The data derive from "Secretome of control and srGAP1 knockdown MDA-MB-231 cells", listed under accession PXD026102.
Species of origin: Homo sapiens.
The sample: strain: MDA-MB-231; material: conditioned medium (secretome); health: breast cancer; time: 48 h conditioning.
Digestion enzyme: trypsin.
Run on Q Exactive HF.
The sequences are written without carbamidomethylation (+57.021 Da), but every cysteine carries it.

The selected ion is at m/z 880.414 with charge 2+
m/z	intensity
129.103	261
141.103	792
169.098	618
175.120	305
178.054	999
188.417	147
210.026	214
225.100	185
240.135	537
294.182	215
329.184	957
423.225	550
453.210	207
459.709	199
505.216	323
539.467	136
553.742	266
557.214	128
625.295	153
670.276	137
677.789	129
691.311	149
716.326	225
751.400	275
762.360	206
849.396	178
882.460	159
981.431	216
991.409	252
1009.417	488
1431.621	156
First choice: HSDITAHSCPPVEPAAA
Confidence: 0.99
Modifications: only the fixed ones | Species: Homo sapiens
Assigned peaks: 225.100 is b2 | 240.135 is internal-PAA | 294.182 is internal-PPV | 329.184 is y4 | 423.225 is internal-PPVE | 453.210 is b4 | 505.216 is b9++ | 553.742 is b10++ | 625.295 is b6 | 716.326 is b13++ | 751.400 is y8 | 762.360 is b7 | 849.396 is b8 | 981.431 is a9 | 991.409 is b9-H2O | 1009.417 is b9 | 1431.621 is b13